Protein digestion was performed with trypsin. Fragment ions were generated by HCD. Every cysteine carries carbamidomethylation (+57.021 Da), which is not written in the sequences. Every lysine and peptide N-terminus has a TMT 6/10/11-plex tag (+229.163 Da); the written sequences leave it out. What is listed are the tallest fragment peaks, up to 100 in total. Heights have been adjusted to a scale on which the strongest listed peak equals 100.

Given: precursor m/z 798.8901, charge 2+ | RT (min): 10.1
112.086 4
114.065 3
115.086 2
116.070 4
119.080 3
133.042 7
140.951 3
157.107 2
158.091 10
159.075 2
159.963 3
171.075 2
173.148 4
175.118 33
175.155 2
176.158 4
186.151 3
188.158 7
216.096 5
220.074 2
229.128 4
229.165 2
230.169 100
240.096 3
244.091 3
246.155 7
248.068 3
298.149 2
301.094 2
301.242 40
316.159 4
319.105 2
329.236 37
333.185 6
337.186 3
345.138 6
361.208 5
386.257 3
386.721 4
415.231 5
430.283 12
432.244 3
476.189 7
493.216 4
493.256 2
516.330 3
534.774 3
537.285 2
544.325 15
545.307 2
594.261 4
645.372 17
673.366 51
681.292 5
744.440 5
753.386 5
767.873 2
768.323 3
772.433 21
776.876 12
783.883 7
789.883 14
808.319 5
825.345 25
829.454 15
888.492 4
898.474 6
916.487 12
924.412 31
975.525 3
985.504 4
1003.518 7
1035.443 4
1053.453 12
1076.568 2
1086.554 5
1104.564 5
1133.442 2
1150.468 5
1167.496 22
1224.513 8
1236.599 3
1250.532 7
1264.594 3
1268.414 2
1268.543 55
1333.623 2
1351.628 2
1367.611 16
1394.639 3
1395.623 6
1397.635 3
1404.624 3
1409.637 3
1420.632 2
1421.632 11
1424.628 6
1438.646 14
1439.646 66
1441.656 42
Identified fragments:
175.118,y1
246.155,y2
333.185,y3
493.216,y4
594.261,y5
681.292,y6
768.323,y7
825.345,y8
924.412,y9
1053.453,y10
1167.496,y11
1268.543,y12
329.236,b1
430.283,b2
544.325,b3
673.366,b4
772.433,b5
829.454,b6
916.487,b7
1003.518,b8
1104.564,b9
1264.594,b10
1351.628,b11
157.107,y1-H2O
158.091,y1-NH3
229.128,y2-NH3
316.159,y3-NH3
476.189,y4-NH3
808.319,y8-NH3
1035.443,y10-H2O
1150.468,y11-NH3
1250.532,y12-H2O
898.474,b7-H2O
985.504,b8-H2O
1086.554,b9-H2O
1333.623,b11-H2O
301.242,a1
516.330,a3
645.372,a4
744.440,a5
888.492,a7
975.525,a8
1076.568,a9
1236.599,a10
789.883,precursor-H2O(2+)
159.075,int(SA)
216.096,int(TN)
220.074,int(CS-CO)
244.091,int(NE)
248.068,int(CS)
301.094,int(CSA-H2O)
319.105,int(CSA)
345.138,int(TNE)
112.086,imm(R-NH3)
133.042,imm(C(cam))
230.169,cleaved tag
Possible peptides: {"VTNEVGSSTCSAR": "almost certain, 99%"}
Mods: only the fixed ones; Monoisotopic mass: 1595.7776 Da; Precursor mass error: -7.5 ppm; Share of listed intensity explained: 70%; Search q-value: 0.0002; Precursor neutral mass: 1595.766 Da; Residues the ladder does not order: none